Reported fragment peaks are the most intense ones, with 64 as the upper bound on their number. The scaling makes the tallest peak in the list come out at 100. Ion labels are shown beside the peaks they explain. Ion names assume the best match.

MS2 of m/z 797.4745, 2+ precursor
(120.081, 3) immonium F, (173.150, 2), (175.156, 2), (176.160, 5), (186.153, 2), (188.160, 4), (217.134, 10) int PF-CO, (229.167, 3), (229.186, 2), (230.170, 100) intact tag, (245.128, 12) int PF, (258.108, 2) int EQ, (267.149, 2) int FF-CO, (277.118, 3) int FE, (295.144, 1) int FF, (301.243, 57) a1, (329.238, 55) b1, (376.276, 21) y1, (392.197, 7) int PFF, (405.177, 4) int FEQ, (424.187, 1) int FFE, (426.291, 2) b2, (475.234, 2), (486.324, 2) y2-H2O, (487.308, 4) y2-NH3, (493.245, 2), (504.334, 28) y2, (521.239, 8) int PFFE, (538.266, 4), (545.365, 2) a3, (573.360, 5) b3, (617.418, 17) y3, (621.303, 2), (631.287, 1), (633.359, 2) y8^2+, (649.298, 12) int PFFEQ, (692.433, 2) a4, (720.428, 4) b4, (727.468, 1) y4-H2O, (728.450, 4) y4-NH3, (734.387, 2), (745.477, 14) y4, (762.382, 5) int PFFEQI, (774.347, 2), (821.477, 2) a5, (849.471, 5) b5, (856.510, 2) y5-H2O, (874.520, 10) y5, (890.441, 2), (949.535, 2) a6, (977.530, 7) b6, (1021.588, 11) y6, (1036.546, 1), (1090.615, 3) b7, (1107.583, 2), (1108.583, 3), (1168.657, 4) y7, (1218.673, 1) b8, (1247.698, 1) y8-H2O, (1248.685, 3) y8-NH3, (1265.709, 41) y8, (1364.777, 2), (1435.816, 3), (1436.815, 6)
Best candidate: [+229.1629]-VPFFEQIQK[+229.1629] (99%)
Mods: a TMT 6/10/11-plex tag on the N-terminus and a TMT 6/10/11-plex tag on K9
Theoretical neutral mass: 1592.9332 Da
Precursor mass error: +0.8 ppm
Matched intensity: 90%
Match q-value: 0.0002
Observed mass: 1592.934 Da
Residues whose order the peaks leave open: none

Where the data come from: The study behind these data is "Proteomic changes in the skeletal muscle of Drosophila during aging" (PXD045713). The sample was obtained from Drosophila melanogaster. Sample details: run type: fraction series; strain: w1118; material: thorax (skeletal muscle), male; mixed conditions: age 1 week and 8 weeks; fraction: 12. The sample was digested using trypsin. Tandem mass spectra were obtained on Orbitrap Fusion by means of HCD fragmentation.